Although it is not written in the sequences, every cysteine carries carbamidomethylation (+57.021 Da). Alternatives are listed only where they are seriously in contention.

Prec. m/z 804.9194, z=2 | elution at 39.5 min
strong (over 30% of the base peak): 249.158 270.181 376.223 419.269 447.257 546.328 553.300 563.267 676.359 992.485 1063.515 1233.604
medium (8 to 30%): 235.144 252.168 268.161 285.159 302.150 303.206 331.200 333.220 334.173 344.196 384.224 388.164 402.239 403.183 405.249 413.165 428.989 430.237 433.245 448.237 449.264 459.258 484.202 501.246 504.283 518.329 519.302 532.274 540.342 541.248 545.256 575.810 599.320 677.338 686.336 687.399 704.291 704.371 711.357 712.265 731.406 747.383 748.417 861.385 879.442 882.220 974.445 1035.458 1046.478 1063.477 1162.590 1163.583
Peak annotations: 448.24 -> y4, 563.27 -> y5, 676.36 -> y6, 747.38 -> y7, 992.49 -> y9, 1063.52 -> y10, 1162.59 -> y11, 1233.60 -> y12, 376.22 -> b3, 447.26 -> b4, 546.33 -> b5, 731.41 -> b7, 430.24 -> y4-H2O, 545.26 -> y5-H2O, 861.39 -> y8-NH3, 974.45 -> y9-H2O, 1046.48 -> y10-NH3, 249.16 -> a2, 518.33 -> a5, 270.18 -> int(VAV), 334.17 -> int(YVA), 388.16 -> int(ANMA), 433.25 -> int(YVAV)
Shortlist:
1. IYVAVANMALDDSVK, probability 99%
Formula: C71H117N17O23S
Share of listed intensity explained: 56%
Bond coverage: 9 of 14
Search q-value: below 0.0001
Protein's organism: Caulobacter vibrioides

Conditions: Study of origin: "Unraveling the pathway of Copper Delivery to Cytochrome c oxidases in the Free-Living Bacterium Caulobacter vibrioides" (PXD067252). In terms of species, the sample is from Caulobacter vibrioides NA1000. Sample details: strain: NA1000; material: whole cells. Proteins were digested with trypsin. The data come from timsTOF Pro.